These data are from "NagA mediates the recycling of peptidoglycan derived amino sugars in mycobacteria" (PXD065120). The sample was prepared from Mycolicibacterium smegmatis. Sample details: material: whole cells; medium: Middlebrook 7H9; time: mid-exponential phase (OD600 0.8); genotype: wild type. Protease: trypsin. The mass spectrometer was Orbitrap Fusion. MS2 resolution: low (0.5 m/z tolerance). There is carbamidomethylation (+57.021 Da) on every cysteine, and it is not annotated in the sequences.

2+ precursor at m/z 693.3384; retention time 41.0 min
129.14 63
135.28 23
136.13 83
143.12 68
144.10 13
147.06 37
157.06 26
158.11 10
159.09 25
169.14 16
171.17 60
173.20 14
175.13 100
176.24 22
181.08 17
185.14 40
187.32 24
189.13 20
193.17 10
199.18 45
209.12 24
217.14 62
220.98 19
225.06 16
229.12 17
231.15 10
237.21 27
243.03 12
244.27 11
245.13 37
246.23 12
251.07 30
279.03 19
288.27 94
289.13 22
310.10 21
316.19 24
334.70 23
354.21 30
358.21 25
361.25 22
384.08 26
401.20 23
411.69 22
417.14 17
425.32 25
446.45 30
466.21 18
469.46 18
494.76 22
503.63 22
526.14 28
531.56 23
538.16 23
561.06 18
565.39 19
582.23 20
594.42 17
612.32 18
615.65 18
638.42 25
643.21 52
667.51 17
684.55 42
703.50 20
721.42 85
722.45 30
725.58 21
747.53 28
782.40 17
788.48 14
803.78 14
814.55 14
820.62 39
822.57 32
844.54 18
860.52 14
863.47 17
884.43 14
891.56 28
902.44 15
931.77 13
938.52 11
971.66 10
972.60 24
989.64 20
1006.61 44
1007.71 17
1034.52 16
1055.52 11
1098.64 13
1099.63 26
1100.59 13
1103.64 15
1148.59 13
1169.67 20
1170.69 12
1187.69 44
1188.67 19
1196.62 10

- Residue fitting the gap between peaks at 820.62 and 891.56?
  gap=70.94; residue=alanine (A); residue mass=71.04

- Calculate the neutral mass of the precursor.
  Subtract 1.00728 from the m/z and multiply the result by 2: 1384.662 Da.

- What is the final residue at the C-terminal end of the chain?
  R = arginine.

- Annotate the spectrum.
  175.13 y1 +R, 565.39 y4 +KFD, 721.42 y6 +GV, 361.25 y6^2, 820.62 y7 +V, 891.56 y8 +A, 446.45 y8^2, 1006.61 y9 +D, 1169.67 y10 +Y, 217.14 b2 +SE, 199.18 b2-H2O, 189.13 a2, 684.55 precursor-H2O^2, 136.13 Y immonium, 722.45 y6+i, 1007.71 y9+i, 1170.69 y10+i

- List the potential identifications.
  - SEYDAVGVKFDR (secure)

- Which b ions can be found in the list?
  b2.

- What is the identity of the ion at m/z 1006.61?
  The annotation at m/z 1006.61 is y9, which stands for the last 9 residues (DAVGVKFDR), charge 1+.

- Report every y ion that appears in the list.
  y1, y4, y6, y7, y8, y9 and y10.

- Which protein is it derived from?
  Oxidoreductase (MSMEI_2458, I7G6S5), residues 109 to 120; number of other genes with the same peptide: 1.